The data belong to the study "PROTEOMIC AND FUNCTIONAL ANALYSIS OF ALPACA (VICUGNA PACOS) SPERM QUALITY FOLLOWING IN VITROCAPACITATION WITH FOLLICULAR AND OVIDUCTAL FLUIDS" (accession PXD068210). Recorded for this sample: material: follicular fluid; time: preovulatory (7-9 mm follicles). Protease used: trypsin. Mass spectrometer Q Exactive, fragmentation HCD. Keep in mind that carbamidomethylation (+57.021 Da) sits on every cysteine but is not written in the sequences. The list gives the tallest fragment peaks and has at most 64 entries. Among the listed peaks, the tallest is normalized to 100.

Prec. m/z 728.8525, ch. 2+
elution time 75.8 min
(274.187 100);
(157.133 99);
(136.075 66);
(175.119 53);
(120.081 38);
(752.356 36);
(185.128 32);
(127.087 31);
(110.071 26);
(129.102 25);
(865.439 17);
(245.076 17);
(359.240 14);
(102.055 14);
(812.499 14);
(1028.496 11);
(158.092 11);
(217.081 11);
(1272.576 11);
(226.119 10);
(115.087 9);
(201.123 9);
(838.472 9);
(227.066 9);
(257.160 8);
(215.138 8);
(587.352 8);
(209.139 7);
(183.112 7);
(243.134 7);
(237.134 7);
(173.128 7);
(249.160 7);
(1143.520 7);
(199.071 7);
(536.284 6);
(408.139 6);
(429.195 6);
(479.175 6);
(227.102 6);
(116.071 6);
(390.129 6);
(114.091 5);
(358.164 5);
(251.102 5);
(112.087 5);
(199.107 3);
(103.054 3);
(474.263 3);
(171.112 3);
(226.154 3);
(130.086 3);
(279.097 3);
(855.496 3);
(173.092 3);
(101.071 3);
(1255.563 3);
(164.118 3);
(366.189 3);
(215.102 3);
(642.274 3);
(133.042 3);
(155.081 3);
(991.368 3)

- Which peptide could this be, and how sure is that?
  1) AIEDYISEFN[Deamidated]VR	99%

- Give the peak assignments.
  102.055: immonium E
112.087: immonium R-NH3
120.081: immonium F
136.075: immonium Y
157.133: a2
158.092: y1-NH3
173.128: internal IS-CO
175.119: y1
183.112: internal IS-H2O
185.128: b2
199.071: internal SE-H2O
201.123: internal IS
215.102: internal N[Deamidated]V
215.138: internal IE-CO
217.081: internal SE
227.066: internal ED-H2O
243.134: internal IE
245.076: internal ED
251.102: internal DY-CO
257.160: y2-NH3
274.187: y2
279.097: internal DY
390.129: internal EDY-H2O
408.139: internal EDY
429.195: b4
479.175: internal SEFN[Deamidated]
536.284: y4
752.356: y6
865.439: y7
1028.496: y8
1143.520: y9
1272.576: y10